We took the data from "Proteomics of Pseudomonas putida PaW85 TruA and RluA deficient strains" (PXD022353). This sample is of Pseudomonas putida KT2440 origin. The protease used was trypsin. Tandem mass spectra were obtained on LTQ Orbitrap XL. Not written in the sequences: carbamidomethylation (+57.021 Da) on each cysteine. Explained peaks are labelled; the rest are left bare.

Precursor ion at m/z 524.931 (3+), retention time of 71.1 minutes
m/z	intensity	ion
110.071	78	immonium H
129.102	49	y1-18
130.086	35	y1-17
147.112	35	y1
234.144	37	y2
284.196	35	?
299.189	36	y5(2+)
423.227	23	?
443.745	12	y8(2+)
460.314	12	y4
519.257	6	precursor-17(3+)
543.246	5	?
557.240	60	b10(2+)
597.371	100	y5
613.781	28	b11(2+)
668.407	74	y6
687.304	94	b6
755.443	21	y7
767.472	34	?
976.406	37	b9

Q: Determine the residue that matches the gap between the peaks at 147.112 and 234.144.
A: The separation is 87.032, consistent with serine (S) at residue mass 87.032.

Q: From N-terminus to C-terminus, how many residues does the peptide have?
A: Residues: 14.

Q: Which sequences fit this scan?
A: NTRAEDMSAHLISK [near certain, 99%]

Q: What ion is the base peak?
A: The identity of the m/z 597.371 peak is y5: the last 5 residues (HLISK), charge 1+.